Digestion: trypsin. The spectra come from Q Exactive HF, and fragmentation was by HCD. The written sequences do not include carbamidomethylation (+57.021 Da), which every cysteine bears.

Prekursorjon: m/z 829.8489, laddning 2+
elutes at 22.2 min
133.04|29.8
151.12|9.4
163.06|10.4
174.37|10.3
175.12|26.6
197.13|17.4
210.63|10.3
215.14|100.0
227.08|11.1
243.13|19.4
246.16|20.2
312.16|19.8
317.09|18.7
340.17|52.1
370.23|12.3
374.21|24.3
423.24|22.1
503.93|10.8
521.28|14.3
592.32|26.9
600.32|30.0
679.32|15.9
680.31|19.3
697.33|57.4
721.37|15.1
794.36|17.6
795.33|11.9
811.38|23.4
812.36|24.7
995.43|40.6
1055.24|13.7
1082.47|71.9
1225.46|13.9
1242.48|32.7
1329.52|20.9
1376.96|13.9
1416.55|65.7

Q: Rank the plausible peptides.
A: EISSCSNCEAFQAR
Match probability: 99%

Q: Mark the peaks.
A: 215.14: a(2), 1082.47: y(9), 1416.55: y(12), 995.43: y(8), 1242.48: y(10), 133.04: imm C(cam), 592.32: y(5), 175.12: y(1), 374.21: y(3), 1329.52: y(11), 246.16: y(2), 312.16: b(3)-H2O, 243.13: b(2), 721.37: y(6), 521.28: y(4), 1225.46: y(10)-NH3